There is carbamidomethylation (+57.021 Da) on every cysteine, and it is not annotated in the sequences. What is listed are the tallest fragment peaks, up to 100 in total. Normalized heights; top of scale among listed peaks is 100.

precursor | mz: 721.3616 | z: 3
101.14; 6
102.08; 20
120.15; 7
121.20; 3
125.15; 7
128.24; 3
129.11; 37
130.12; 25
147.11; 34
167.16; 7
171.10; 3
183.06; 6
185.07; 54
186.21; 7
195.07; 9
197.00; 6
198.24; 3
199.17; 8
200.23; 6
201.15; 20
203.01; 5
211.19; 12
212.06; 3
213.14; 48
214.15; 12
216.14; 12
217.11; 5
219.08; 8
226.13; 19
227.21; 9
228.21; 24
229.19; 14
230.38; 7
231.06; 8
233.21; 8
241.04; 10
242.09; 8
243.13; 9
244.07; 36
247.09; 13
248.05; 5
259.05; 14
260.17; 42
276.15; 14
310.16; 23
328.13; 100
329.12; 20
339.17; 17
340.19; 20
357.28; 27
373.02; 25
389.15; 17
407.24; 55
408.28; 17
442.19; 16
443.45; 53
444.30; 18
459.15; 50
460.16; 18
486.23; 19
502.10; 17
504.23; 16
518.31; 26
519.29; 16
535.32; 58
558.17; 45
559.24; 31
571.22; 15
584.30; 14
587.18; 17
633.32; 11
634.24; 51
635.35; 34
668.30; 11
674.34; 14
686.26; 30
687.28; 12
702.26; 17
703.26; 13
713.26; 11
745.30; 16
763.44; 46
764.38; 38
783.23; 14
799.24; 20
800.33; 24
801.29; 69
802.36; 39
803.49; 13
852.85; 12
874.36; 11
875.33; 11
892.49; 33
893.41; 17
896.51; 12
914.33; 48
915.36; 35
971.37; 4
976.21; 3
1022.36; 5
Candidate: DPDMVKDIINEEEVQFLK (very high)
Modified residues: none
Elemental formula: C95H152N22O33S
Theoretical neutral mass: 2161.0613 Da
Error: +0.8 ppm
Precursor neutral mass: 2161.063 Da
Ions assigned:
ion	m/z
y1	147.11
y2	260.17
y3	407.24
y4	535.32
y5	634.24
y6	763.44
y7	892.49
b2	213.14
b3	328.13
b4	459.15
b5	558.17
b6	686.26
b7	801.29
b8	914.33
b10++	571.22
y1-H2O	129.11
y2-NH3	243.13
y4-NH3	518.31
b2-H2O	195.07
b6-H2O	668.30
a2	185.07
F immonium	120.15
y3 13C	408.28
b4 13C	460.16
b6 13C	687.28
b7 13C	802.36
y7 13C	893.41
b8 13C	915.36

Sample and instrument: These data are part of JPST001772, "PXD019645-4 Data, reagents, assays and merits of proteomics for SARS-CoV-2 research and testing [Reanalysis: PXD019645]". The protease here was trypsin. Tandem mass spectra were obtained on Orbitrap Fusion Lumos. Fragments were measured at unit resolution, so match them within 0.5 m/z.